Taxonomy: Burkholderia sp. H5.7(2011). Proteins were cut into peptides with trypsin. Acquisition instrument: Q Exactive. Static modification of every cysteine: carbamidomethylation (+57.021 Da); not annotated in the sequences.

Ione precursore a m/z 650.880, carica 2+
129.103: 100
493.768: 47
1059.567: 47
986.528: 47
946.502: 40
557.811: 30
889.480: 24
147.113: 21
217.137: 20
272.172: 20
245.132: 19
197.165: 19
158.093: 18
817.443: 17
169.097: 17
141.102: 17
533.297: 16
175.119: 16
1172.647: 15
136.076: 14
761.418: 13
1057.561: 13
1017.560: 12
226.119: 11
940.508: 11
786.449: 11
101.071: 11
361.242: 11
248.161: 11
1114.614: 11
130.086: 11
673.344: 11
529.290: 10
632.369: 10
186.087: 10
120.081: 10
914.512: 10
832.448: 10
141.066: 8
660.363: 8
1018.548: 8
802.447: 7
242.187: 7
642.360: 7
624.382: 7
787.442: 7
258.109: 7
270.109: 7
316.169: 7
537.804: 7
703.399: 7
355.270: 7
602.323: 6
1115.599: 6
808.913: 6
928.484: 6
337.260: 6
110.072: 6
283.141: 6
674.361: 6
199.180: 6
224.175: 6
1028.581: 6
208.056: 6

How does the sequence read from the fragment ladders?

Converting the precursor at m/z 650.880 (2+) to neutral mass gives 1299.745 Da.

y series, reading in from the C-terminus, initial value water plus a proton (19.018):
y1 147.113: +128.095 = K
y2 248.161: +101.048 = T
y3 361.242: +113.081 = L/I
y5 533.297: +172.055 = a gap that could be D + G
y6 632.369: +99.072 = V
y7 703.399: +71.030 = A
y8 817.443: +114.044 = N
y9 946.502: +129.059 = E
y10 1059.567: +113.065 = L/I
y11 1172.647: +113.080 = L/I
Mass difference, last y ion to MH+: 128.11 = K

Starting from a proton (1.007), the b series reads from the N-terminus:
b2 242.187: +241.180 = a gap that could be K + L/I
b3 355.270: +113.083 = L/I
b ion 940.508: +585.238 = an open gap
MH+ less water exceeds the last b ion by 342.23, corresponding to an open gap

Reading, N- to C-terminus: KLLENAV[gap 172.055]LTK (unresolved stretches are given as masses). I and L are not distinguished.

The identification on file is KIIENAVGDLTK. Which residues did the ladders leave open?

The gap of 172.055 is GD, calculated 172.048.
The whole peptide comes to 1299.740 Da, against 1299.745 measured.

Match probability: 99%
Fragment assignments:
ion	m/z
y1-H2O	129.103
y1-NH3	130.086
y1	147.113
b2-H2O	224.175
b2	242.187
y2	248.161
b3-H2O	337.260
b3	355.270
y3	361.242
y5	533.297
y6	632.369
prec-NH3 2+	642.360
y7	703.399
y8	817.443
y9-H2O	928.484
b9	940.508
y9	946.502
y10	1059.567
y11	1172.647